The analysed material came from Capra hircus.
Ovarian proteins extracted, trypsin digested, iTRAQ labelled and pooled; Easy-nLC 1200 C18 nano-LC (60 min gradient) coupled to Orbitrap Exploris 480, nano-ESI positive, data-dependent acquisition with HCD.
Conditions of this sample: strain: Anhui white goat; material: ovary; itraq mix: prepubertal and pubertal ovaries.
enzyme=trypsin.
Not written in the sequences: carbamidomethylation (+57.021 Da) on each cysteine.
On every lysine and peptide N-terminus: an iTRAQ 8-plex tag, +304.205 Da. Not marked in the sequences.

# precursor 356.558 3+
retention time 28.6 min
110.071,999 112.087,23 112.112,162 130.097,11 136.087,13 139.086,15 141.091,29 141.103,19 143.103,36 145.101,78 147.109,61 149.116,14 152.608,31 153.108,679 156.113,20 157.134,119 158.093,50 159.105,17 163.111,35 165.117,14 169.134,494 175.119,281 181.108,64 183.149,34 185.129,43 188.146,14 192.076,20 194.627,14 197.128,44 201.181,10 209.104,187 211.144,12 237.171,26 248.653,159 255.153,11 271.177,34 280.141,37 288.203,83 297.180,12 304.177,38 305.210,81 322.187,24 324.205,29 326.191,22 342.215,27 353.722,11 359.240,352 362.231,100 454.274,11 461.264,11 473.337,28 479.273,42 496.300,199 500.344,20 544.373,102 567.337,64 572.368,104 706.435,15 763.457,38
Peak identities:
- 175.12: y1 +R
- 359.24: y3 +IA
- 496.30: y4 +H
- 248.65: y4^2+
- 297.18: y5^2+ +P
- 706.44: y6 +L
- 353.72: y6^2+
- 362.23: b1 +G
- 572.37: b3 +LP
- 158.09: y1-17
- 342.22: y3-17
- 479.27: y4-17
- 544.37: a3
- 157.13: int. IA-28
- 183.15: int. LP-28
- 185.13: int. IA
- 211.14: int. LP
- 322.19: int. HIA
- 110.07: H immonium
- 112.09: R-17 immonium
Rank 1: GLPHIAR (favoured, 75%) or GLPHAIR (outside chance, 20%)
The peaks leave doubt about the order of one residue pair.
Observed mass: 1066.652 Da